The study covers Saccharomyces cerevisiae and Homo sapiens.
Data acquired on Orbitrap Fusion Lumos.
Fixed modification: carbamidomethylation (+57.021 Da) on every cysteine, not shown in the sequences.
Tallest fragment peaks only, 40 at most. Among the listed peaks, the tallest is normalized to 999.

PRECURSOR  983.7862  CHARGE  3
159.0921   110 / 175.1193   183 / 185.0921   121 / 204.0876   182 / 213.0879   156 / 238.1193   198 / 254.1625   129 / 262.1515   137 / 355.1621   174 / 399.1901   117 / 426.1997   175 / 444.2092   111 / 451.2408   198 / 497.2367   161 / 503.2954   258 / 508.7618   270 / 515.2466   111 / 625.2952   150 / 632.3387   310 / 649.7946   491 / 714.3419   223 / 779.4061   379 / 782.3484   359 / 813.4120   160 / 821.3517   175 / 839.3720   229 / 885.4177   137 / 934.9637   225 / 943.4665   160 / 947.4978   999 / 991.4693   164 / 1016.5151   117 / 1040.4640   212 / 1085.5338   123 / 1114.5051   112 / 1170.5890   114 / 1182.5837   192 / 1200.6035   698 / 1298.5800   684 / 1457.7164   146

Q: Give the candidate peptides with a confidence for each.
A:
* ETAAAAAGAVGPPGSWGAEPSS[+79.9663]PAFEQLSR 99%

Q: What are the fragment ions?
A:
  175.1193 y1+ +R
  262.1515 y2+ +S
  503.2954 y4+ +QL
  632.3387 y5+ +E
  779.4061 y6+ +F
  947.4978 y8+ +PA
  1114.5051 y9+ +S[+79.9663]
  1298.5800 y11+ +PS
  649.7946 y11++
  1040.4640 y19++
  444.2092 b5+
  515.2466 b6+ +A
  714.3419 b9+ +AGA
  813.4120 b10+ +V
  1016.5151 y9-H3PO4+
  508.7618 y9-H3PO4++
  1200.6035 y11-H3PO4+
  1457.7164 y14-H3PO4+
  991.4693 y19-H3PO4++
  213.0879 b2-H2O+
  355.1621 b4-H2O+
  426.1997 b5-H2O+
  497.2367 b6-H2O+
  625.2952 b8-H2O+
  185.0921 PS internal
  159.0921 imm(W)

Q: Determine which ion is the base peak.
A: At m/z 947.4978: y8+, corresponding to the last 8 residues (PAFEQLSR), charge 1+.

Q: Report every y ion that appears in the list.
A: y1, y2, y4, y5, y6, y8, y9, y11 and y19.

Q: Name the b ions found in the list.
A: b5, b6, b9 and b10.